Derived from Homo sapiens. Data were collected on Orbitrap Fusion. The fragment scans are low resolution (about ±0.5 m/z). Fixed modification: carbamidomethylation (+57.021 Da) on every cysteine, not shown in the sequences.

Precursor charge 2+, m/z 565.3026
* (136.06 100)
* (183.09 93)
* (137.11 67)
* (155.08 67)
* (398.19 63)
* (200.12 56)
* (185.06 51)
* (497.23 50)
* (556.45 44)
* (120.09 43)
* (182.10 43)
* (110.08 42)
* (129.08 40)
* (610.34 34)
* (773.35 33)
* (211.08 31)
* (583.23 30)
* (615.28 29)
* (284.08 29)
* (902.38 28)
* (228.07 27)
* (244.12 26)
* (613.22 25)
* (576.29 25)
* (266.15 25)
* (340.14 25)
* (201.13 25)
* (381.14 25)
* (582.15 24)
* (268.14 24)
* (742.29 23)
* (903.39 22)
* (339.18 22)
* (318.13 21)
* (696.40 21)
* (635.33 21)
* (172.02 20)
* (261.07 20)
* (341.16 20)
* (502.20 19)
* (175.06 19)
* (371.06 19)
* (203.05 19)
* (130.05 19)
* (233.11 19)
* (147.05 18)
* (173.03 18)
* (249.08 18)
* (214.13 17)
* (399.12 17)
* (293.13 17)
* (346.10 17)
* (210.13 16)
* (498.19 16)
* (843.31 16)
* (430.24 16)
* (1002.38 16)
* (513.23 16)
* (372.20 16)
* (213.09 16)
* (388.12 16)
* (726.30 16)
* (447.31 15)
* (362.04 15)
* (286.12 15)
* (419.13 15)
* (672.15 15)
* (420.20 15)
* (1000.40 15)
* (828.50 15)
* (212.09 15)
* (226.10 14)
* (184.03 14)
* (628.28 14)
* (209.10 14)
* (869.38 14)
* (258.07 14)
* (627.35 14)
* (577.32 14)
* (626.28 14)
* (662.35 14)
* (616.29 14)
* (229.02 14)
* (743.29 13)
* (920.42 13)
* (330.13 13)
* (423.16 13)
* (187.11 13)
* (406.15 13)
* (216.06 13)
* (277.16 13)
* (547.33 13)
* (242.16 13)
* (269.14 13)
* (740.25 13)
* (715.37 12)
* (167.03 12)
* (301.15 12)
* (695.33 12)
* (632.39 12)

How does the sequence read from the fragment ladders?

A precursor at m/z 565.3026 with charge 2+ means a neutral mass of 1128.591 Da.

y series from the C-terminal end, starting value H2O + H+ (19.018):
y ion 155.08: +136.06 = a gap (residues unknown)
y ion 284.08: +129.00 = E
y ion 398.19: +114.11 = N
y ion 497.23: +99.04 = V
y ion 610.34: +113.11 = L/I
y ion 773.35: +163.01 = Y
y ion 902.38: +129.03 = E
Between the last y ion and the whole peptide (MH+): 227.22 = a gap, perhaps A + R, or K/Q + V, or L/I + N

Together the steps give [gap 227.22]EYLVNE[gap 136.06], with each open stretch written as its mass. L stands for leucine or isoleucine, which have the same mass.

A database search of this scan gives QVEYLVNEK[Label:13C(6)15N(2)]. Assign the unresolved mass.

QV weighs 227.127, for the gap of 227.22.
K[Label:13C(6)15N(2)] weighs 136.109, for the gap of 136.06.
Its calculated mass is 1128.591 Da, and the precursor gives 1128.591.

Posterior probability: 0.99
Peak annotations: 155.08 y1, 284.08 y2, 398.19 y3, 497.23 y4, 610.34 y5, 773.35 y6, 902.38 y7, 228.07 b2, 266.15 y2-18, 381.14 y3-17, 210.13 b2-18, 211.08 b2-17, 339.18 b3-18, 340.14 b3-17, 502.20 b4-18, 615.28 b5-18, 200.12 a2, 556.45 precursor-18^2, 136.06 imm Y, 399.12 y3+i, 498.19 y4+i